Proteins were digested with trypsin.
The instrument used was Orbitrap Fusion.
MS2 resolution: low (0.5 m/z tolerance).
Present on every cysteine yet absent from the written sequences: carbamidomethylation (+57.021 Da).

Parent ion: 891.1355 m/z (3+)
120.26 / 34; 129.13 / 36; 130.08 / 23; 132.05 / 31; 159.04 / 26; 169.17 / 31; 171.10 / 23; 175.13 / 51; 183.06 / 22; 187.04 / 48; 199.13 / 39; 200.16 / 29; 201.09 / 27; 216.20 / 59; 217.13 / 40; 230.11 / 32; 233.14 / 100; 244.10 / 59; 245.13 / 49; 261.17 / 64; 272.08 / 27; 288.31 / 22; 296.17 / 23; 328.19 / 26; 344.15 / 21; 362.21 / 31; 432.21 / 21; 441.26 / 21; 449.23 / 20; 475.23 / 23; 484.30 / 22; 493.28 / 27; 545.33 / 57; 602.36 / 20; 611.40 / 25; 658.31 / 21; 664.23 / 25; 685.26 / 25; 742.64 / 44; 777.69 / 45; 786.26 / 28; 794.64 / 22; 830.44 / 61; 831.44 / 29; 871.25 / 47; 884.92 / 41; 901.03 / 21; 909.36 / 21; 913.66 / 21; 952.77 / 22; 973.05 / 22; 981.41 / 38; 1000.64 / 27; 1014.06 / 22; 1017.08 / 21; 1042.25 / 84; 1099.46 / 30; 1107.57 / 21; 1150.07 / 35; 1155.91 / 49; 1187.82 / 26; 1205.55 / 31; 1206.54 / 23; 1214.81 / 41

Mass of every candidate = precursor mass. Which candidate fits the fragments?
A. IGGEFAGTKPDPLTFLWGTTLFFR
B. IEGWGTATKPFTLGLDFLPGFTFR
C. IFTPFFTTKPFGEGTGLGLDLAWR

C. Ion matches (b and y): 2 for A, 6 for B and 15 for C.

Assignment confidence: high
Peaks accounted for:
175.13	y1
432.21	y3
545.33	y4
830.44	y7
1000.64	y9
909.36	y17^2
1107.57	y20^2
261.17	b2
362.21	b3
441.26	b4-18
233.14	a2
344.15	b3-18 or y2-17
1155.91	y21^2 or b22^2
120.26	F immonium
159.04	W immonium
831.44	y7 13C